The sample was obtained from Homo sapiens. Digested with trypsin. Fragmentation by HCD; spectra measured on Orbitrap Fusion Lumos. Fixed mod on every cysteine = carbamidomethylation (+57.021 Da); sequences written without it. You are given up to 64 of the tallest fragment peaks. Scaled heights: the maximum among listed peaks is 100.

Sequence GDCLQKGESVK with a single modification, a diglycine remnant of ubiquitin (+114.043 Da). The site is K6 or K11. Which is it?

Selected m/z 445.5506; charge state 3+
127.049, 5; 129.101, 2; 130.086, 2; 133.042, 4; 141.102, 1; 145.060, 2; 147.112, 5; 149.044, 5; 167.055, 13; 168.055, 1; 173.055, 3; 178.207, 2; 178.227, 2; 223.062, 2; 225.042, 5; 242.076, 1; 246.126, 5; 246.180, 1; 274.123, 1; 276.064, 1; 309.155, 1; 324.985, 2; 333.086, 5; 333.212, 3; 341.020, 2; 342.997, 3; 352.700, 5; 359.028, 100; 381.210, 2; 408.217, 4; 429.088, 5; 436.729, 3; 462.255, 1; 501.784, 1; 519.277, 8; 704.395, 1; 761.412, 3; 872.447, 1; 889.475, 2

K6 accounts for y1+ at 147.112, y3+ at 333.212 and y5+ at 519.277, which K11 cannot do. The site of modification is K6; the peptide is GDCLQK[GG]GESVK.

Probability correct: 99%
Explained peaks: 519.277 -> y5+, 333.086 -> b3+, 147.112 -> y1+, 133.042 -> C(cam) immonium, 436.729 -> y7-NH3++, 333.212 -> y3+, 173.055 -> b2+, 761.412 -> y6+, 130.086 -> y1-NH3+, 145.060 -> a2+, 129.101 -> y1-H2O+, 889.475 -> y7+, 381.210 -> y6++, 872.447 -> y7-NH3+, 246.180 -> y2+, 501.784 -> y8++, 462.255 -> y4+